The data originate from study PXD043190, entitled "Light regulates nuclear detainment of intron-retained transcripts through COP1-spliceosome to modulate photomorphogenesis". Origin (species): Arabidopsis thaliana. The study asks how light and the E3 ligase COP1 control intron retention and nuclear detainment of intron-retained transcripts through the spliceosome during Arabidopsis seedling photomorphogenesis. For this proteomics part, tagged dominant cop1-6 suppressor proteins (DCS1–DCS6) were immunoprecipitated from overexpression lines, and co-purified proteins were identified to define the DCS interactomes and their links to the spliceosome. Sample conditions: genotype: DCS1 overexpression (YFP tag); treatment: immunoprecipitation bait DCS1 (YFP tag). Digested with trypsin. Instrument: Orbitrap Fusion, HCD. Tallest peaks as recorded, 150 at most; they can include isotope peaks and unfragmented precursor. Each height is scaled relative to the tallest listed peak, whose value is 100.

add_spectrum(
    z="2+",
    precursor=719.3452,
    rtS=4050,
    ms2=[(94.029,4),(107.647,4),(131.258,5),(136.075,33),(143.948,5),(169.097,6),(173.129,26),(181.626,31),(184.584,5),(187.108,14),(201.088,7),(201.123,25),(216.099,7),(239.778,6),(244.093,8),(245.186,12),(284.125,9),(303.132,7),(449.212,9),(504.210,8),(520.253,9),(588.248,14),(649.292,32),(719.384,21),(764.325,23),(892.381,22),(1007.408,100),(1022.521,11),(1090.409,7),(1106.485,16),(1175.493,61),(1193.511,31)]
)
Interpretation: RYEAEDQDVSLL
Confidence: very strong, 99%
Modified residues: none
Monoisotopic mass: 1436.6783 Da
Cleavages seen: 8 of 11
Specificity: one end was not made by the enzyme
Order not shown by the fragments: R1-E3
Fragment assignments:
* 1007.408 = b8
* 1175.493 = b10-H2O
* 136.075 = imm. Y
* 649.292 = b5
* 1193.511 = b10
* 173.129 = int SL-CO
* 201.123 = int SL
* 764.325 = b6
* 892.381 = b7
* 1106.485 = b9
* 187.108 = int VS
* 588.248 = b10-H2O++
* 245.186 = y2
* 449.212 = b3
* 520.253 = b4
* 504.210 = b8++
* 244.093 = int DQ
* 216.099 = int DQ-CO
* 201.088 = int EA
* 169.097 = int VS-H2O